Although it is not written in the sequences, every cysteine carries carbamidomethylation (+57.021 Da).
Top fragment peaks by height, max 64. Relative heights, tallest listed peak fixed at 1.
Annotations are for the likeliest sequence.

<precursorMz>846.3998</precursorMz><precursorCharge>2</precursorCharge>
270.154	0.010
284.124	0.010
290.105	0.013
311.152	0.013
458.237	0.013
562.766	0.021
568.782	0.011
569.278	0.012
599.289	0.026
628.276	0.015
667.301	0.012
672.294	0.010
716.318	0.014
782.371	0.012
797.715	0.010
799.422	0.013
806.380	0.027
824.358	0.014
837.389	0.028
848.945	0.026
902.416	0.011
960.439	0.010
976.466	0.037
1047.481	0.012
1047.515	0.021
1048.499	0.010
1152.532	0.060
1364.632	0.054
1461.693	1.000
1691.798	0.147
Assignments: 976.466 is y8, 1047.515 is y9, 1364.632 is y12, 1461.693 is y13, 716.318 is b7, 902.416 is y7-NH3, 837.389 is parent-H2O++
Best candidate: ETPPGYAGLCQAHYK
Est. probability: 0.90
Other candidates: n/a
Error: +4.6 ppm
Bond coverage: 4 of 14
Precursor neutral mass: 1690.785 Da
Stretches of unproven order: E1-T2, P4-Y6, G8-K15

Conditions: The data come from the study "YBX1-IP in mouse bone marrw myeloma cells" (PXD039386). Species: Mus musculus. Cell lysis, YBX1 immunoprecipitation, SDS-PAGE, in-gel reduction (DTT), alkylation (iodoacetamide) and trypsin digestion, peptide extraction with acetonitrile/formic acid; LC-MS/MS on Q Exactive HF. Digestion was done with trypsin. Instrument: Q Exactive HF, CID.